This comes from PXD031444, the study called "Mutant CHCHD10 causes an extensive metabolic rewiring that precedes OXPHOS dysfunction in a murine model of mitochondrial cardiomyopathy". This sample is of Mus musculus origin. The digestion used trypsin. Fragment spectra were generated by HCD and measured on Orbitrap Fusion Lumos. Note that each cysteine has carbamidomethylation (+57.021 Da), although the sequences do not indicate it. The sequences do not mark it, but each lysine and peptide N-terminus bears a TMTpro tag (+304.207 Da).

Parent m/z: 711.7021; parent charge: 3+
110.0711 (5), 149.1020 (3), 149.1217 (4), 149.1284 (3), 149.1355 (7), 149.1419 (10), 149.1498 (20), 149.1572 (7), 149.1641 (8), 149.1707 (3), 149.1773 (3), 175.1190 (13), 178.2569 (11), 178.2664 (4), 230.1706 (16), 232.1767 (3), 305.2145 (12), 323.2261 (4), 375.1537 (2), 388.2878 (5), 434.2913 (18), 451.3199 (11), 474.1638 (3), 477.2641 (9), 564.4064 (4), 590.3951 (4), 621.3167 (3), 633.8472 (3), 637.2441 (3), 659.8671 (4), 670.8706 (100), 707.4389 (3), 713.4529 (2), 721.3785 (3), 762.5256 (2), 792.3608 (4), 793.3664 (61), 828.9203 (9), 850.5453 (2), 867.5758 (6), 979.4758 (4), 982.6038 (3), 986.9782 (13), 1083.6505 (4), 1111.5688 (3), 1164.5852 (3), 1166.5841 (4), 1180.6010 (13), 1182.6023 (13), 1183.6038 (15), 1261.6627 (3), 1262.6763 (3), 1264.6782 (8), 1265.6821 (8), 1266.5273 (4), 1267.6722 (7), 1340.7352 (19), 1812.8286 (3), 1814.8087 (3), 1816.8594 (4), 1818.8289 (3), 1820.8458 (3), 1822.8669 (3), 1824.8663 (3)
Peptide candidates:
  GDGSGDPCTDLFKR, almost certain
PTMs: only the fixed ones
Molecular formula: C78[13C]14H147N21[15N]4O30S
Calculated mass: 2132.0817 Da
Explained intensity: 50%
Bonds covered: 7 of 13
From protein: TP53-regulated inhibitor of apoptosis 1 (Triap1, Q9D8Z2)
Position in protein: 30-43
Ion assignments: 670.8706 y8++, 793.3664 b6, 1340.7352 y8, 434.2913 y4++, 175.1190 y1, 305.2145 cleaved tag, 477.2641 b2, 828.9203 y12++, 867.5758 y4, 1266.5273 b10, 1083.6505 y6, 590.3951 y2-NH3, 474.1638 internal-DPCT, 621.3167 b4, 982.6038 y5, 850.5453 y4-NH3